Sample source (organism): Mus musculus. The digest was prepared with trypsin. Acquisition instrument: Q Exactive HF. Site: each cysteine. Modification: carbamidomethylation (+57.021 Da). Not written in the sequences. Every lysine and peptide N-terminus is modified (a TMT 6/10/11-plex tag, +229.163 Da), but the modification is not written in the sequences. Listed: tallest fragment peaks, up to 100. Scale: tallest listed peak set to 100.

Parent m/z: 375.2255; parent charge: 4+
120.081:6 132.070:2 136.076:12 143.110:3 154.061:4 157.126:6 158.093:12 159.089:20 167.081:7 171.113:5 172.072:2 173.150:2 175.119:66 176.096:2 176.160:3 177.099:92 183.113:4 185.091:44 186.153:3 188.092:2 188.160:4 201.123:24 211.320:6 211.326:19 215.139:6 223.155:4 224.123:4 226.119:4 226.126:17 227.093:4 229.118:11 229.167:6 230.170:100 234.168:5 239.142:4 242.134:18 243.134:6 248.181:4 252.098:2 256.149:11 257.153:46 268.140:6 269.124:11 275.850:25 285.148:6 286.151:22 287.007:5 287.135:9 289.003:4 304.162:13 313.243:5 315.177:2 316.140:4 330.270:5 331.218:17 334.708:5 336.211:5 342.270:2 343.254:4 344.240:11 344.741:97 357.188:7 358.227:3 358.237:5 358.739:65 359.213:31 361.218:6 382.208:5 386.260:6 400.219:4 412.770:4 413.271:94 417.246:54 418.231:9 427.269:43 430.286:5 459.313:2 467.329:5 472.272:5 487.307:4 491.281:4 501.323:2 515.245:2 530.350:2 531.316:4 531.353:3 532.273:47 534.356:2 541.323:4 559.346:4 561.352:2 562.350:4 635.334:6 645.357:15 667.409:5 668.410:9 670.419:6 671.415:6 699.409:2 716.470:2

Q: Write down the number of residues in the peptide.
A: Number of residues: 8.

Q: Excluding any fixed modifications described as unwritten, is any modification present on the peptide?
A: No modification to report.

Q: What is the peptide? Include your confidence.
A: EKHLDLER (0.99)

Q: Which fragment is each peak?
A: 230.170 (tag ion) | 175.119 (y1) | 358.739 (b2++) | 417.246 (y3) | 532.273 (y4) | 427.269 (b3++) | 359.213 (b1) | 286.151 (y2-H2O) | 331.218 (a1) | 645.357 (y5) | 304.162 (y2) | 158.093 (y1-NH3) | 287.135 (y2-NH3) | 361.218 (b5+++) | 541.323 (b5++) | 400.219 (y3-NH3) | 515.245 (y4-NH3) | 716.470 (b2)

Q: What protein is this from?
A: Adenosine kinase (Adk, P55264), residues 163 to 170.

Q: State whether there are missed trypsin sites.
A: Uncut after K2; total 1.

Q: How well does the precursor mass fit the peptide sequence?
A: The mass error is +0.8 ppm, as the calculated m/z is 375.2252.

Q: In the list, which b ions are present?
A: b1, b2, b3 and b5.